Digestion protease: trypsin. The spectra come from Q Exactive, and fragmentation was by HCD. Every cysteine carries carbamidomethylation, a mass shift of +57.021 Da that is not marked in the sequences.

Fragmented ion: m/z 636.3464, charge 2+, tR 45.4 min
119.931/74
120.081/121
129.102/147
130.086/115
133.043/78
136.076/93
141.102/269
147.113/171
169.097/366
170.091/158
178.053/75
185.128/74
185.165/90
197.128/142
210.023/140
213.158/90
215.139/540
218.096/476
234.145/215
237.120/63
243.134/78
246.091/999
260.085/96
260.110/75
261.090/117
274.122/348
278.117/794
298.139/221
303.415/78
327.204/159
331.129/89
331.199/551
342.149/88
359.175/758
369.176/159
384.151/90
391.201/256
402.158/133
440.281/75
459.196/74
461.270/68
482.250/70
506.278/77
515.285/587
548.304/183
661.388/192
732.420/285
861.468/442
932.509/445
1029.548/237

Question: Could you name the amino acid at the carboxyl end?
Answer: The residue is lysine (K).

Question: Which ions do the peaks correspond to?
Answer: y1 +K = 147.113 | y2 +S = 234.145 | y4 +NI = 461.270 | y5 +S = 548.304 | y6 +L = 661.388 | y6++ = 331.199 | y7 +A = 732.420 | y8 +E = 861.468 | y9 +A = 932.509 | y10 +P = 1029.548 | y10++ = 515.285 | b2 +EL = 243.134 | y1-H2O = 129.102 | y1-NH3 = 130.086 | y10-H2O++ = 506.278 | a2 = 215.139 | int PAE = 298.139 | int PAEA = 369.176

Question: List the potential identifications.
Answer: ELPAEALSNISK, 0.99

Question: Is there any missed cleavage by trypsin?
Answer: Count: 0.

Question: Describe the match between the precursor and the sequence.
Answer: The calculated value is m/z 636.3457, and the resulting error is +1.1 ppm.

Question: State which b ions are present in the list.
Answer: b2.

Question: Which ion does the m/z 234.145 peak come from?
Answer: m/z 234.145 is identified as y2, representing the last 2 residues (SK), charge 1+.